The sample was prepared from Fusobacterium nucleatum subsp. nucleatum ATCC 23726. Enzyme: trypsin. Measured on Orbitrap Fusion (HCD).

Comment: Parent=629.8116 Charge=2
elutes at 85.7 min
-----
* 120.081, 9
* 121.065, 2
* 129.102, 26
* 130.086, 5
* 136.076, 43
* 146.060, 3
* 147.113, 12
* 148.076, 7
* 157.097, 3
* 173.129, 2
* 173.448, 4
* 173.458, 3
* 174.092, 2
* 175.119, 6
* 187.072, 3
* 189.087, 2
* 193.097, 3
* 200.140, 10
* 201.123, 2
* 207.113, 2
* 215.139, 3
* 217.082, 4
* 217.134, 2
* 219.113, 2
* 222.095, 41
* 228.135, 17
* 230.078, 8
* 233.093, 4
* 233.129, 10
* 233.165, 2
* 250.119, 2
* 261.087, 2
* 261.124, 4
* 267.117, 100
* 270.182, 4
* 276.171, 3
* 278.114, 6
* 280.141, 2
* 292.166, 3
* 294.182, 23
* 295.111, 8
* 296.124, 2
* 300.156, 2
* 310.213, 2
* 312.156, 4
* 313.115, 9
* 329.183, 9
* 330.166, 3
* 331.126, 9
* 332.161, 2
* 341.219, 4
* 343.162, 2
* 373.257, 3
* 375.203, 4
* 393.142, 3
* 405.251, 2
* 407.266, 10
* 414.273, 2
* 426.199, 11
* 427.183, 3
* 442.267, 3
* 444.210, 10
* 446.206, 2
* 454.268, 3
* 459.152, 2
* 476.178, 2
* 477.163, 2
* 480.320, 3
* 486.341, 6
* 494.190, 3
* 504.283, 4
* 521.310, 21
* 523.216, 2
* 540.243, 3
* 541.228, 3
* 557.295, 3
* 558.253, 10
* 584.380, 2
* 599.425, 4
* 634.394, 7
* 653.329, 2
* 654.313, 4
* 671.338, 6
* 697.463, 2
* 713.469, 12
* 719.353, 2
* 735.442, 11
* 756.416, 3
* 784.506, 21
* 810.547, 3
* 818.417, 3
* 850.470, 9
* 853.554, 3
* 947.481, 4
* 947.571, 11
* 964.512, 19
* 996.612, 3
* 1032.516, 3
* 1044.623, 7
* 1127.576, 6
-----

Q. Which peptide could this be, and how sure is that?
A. MYNDTINIFK
Conf.: very strong

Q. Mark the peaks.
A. 120.081 = immonium F | 129.102 = y(1)-H2O+ | 130.086 = y(1)-NH3+ | 136.076 = immonium Y | 147.113 = y(1)+ | 189.087 = internal DT-CO | 200.140 = internal IN-CO | 215.139 = internal TI | 217.082 = internal DT | 228.135 = internal IN | 230.078 = internal ND | 250.119 = internal YN-CO | 267.117 = a(2)+ | 276.171 = y(2)-H2O+ | 278.114 = internal YN | 294.182 = y(2)+ | 295.111 = b(2)+ | 312.156 = internal DTI-H2O | 313.115 = internal NDT-H2O | 329.183 = internal TIN | 330.166 = internal DTI | 331.126 = internal NDT | 341.219 = internal INI | 375.203 = internal NIF | 393.142 = internal YND | 407.266 = y(3)+ | 442.267 = internal TINI | 444.210 = internal NDTI | 494.190 = internal YNDT | 504.283 = y(4)-NH3+ | 521.310 = y(4)+ | 634.394 = y(5)+ | 735.442 = y(6)+ | 850.470 = y(7)+ | 947.481 = y(8)-NH3+ | 964.512 = y(8)+ | 1127.576 = y(9)+

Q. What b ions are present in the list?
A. b2.